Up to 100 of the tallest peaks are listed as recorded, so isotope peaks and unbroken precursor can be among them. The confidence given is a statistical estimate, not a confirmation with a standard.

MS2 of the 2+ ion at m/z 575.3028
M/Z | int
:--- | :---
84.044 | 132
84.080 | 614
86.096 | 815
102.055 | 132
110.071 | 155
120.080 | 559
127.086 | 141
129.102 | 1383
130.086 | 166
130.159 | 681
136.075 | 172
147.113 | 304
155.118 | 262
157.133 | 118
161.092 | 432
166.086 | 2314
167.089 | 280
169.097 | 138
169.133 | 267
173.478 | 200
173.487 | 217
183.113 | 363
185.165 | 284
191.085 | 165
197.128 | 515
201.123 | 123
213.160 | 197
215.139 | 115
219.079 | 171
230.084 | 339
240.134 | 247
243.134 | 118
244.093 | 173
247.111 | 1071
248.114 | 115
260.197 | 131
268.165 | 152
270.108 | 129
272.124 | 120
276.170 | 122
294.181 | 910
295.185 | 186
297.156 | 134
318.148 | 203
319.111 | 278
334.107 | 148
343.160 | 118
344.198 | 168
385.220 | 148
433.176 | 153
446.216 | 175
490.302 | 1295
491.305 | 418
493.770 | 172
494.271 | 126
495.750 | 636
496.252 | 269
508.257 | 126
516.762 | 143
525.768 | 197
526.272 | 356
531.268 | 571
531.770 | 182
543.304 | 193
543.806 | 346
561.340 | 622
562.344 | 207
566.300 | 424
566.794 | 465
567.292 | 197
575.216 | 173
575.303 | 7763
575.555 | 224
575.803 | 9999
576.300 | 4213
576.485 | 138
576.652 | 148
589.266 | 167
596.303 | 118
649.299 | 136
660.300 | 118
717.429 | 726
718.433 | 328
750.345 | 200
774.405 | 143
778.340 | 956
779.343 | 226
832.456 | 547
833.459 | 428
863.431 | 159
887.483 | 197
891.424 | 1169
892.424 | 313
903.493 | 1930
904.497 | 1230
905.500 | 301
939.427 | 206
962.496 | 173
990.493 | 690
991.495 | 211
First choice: VM(+15.99)ADGVAPVFK, probability 99%
Mods: oxidation on M2; Theoretical neutral mass: 1148.5900 Da; Error: +0.9 ppm; Intensity explained: 69%; Backbone bonds with an ion: 8 of 10; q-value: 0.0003; Organism: Homo sapiens; Residues the ladder does not order: G5-V6, P8-V9
Peak labels: 147.11 (y1); 294.18 (y2); 490.30 (y4); 561.34 (y5); 717.43 (y7); 832.46 (y8); 903.49 (y9); 525.77 (y10 2+); 247.11 (b2); 318.15 (b3); 433.18 (b4); 589.27 (b6); 660.30 (b7); 129.10 (y1-H2O); 130.09 (y1-NH3); 276.17 (y2-H2O); 493.77 (y10-CH4SO 2+); 516.76 (y10-H2O 2+); 183.11 (b2-CH4SO); 596.30 (b7-CH4SO); 543.30 (precursor-CH4SO 2+); 566.30 (precursor-H2O 2+); 566.79 (precursor-NH3 2+); 575.30 (precursor 2+); 244.09 (internal ADG); 268.17 (internal VAP); 272.12 (internal DGV); 334.11 (internal M(+15.99)AD); 343.16 (internal ADGV); 344.20 (internal PVF); 84.08 (Imm-K-NH3); 120.08 (Imm-F); 248.11 (b2 iso1); 295.19 (y2 iso1); 491.31 (y4 iso1); 494.27 (y10-CH4SO 2+ iso1); 562.34 (y5 iso1); 567.29 (precursor-NH3 2+ iso1); 575.80 (precursor 2+ iso1); 576.30 (precursor 2+ iso2); 718.43 (y7 iso1); 833.46 (y8 iso1); 904.50 (y9 iso1); 905.50 (y9 iso2)

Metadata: The analysed material came from Homo sapiens. The peptides went into the measurement without being digested by a protease. The peptide ions were fragmented by HCD; the mass spectrometer was Orbitrap Fusion.